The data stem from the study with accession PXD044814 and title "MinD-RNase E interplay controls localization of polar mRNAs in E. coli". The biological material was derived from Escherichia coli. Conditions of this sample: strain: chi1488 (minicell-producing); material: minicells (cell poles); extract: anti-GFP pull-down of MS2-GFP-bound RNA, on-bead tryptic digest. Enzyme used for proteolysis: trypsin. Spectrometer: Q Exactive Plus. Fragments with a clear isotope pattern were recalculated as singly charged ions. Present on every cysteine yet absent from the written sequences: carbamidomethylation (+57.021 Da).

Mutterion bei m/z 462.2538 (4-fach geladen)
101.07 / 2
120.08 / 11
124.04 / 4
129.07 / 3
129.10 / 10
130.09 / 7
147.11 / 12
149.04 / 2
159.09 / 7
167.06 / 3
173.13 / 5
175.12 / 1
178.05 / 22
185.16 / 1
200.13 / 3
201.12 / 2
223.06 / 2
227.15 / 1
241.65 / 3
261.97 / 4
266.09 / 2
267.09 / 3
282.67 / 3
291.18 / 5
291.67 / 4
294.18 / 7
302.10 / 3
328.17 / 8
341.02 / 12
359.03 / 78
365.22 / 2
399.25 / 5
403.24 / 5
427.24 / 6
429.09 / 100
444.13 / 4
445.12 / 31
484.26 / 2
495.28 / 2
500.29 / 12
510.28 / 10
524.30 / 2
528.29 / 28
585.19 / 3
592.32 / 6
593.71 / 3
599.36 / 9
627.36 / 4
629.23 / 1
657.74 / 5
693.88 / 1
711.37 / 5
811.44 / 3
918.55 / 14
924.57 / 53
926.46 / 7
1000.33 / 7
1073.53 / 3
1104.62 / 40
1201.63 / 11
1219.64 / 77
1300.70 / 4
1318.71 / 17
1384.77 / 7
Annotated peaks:
147.11,y1 +K
294.18,y2 +F
365.22,y3 +A
403.24,y7²⁺
918.55,y8 +I
524.30,y9²⁺ +E
1104.62,y10 +G
1219.64,y11 +D
1318.71,y12 +V
328.17,b3 +GNR
427.24,b4 +V
528.29,b5 +T
627.36,b6 +V
129.10,y1-H2O
130.09,y1-NH3
1201.63,y11-H2O
1300.70,y12-H2O
510.28,b5-H2O
399.25,a4
500.29,a5
599.36,a6
302.10,internal DGE
120.08,immonium F
First choice: GNRVTVDGEIVRNAAFK
Match confidence: very high
Chemical formula: C79H132N26O25 | Calculated monoisotopic mass: 1844.9857 Da | Precursor error: +0.2 ppm | Backbone bonds with an ion: 11 of 16 | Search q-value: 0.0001 | Protein match: Ribosomal small subunit pseudouridine synthase A (rsuA, P0AA45) | Position in protein: 24-40 | Observed mass: 1844.986 Da | Order not shown by the fragments: G1-R3, V11-A14